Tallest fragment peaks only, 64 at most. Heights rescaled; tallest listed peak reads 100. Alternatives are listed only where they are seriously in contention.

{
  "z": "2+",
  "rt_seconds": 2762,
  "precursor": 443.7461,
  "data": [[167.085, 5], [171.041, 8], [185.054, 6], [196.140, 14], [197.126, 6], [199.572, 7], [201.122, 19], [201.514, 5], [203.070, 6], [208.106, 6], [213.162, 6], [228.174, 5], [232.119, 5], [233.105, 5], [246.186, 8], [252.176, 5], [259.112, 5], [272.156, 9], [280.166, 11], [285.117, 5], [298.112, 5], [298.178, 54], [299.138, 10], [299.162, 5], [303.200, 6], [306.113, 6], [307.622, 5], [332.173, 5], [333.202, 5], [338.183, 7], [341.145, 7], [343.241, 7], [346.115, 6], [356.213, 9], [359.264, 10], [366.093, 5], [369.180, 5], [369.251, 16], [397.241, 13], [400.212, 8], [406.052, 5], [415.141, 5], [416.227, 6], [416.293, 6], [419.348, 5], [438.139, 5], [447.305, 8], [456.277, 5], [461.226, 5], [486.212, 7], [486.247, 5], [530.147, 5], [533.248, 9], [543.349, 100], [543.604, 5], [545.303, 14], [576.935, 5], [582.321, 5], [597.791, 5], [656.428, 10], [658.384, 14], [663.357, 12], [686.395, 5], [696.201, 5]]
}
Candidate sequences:
1. DDIPSLVK: 95%
Modifications: none
Theoretical neutral mass: 885.4807 Da
Precursor error: -3.5 ppm
Explained intensity: 36%
Bond coverage: 4 of 7
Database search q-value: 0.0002
Protein match: Hydroxyacid-oxoacid transhydrogenase, mitochondrial (Adhfe1, Q4QQW3)
Organism: Rattus norvegicus
Residues the ladder does not order: P4-S5, V7-K8
Ions assigned: 203.070 a2; 246.186 y2; 280.166 int(IPS-H2O); 298.178 int(IPS); 359.264 y3; 397.241 int(PSLV); 543.349 y5; 656.428 y6

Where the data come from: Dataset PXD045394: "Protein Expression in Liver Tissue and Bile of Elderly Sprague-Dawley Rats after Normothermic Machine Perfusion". The sample was obtained from Rattus norvegicus. The peptides result from digestion with trypsin. MS used: impact II.